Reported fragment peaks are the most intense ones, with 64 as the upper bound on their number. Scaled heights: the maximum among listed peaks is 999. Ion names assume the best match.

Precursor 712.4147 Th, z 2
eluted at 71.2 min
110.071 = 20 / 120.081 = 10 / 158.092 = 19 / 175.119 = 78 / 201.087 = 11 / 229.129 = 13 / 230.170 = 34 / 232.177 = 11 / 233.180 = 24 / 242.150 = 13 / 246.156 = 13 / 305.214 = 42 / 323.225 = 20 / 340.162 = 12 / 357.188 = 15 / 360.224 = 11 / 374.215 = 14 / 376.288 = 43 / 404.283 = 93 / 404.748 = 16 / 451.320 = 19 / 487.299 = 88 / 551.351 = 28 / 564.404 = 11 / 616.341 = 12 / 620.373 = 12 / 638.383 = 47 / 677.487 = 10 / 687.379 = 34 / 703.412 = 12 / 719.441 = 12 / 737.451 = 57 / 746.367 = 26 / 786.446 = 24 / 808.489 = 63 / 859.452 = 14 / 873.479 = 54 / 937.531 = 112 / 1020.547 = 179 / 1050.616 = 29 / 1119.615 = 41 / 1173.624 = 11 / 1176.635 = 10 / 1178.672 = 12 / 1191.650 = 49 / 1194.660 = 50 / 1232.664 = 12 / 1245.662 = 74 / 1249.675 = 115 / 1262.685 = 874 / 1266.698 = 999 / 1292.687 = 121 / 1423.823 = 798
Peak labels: {"120.08": "imm. F", "158.09": "y(1)-NH3", "175.12": "y(1)", "229.13": "y(2)-NH3", "246.16": "y(2)", "305.21": "intact tag", "357.19": "y(3)-NH3", "374.22": "y(3)", "376.29": "a(1)", "404.28": "b(1)", "487.30": "y(4)", "551.35": "b(2)", "616.34": "y(5)", "620.37": "b(3)-H2O", "638.38": "b(3)", "687.38": "y(6)", "703.41": "parent-H2O^2", "719.44": "b(4)-H2O", "737.45": "b(4)", "786.45": "y(7)", "808.49": "b(5)", "873.48": "y(8)", "937.53": "b(6)", "1020.55": "y(9)", "1050.62": "b(7)", "1178.67": "b(8)", "1423.82": "parent"}
Candidates, best first:
1. (tmtpro)-VFSVAELQAR (99%)
Formula: C58[13C]7H107N15[15N]2O18 | Calculated mass: 1422.8156 Da | Precursor error: -0.5 ppm | Matched intensity: 42% | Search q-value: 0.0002 | From protein: Trafficking protein particle complex subunit 5 (Trappc5, B0BNE3) | Residues: 158-167 | Neutral mass: 1422.815 Da

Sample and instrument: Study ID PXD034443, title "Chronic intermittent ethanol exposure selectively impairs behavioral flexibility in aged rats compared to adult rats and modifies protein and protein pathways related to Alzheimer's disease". The sample was taken from Rattus norvegicus. Recorded for this sample: material: hippocampus; time: aged (70 weeks old at start); tmt mix: ethanol gavage and water gavage rats; fraction: 10. Digestion was done with trypsin. Measured on Q Exactive HF.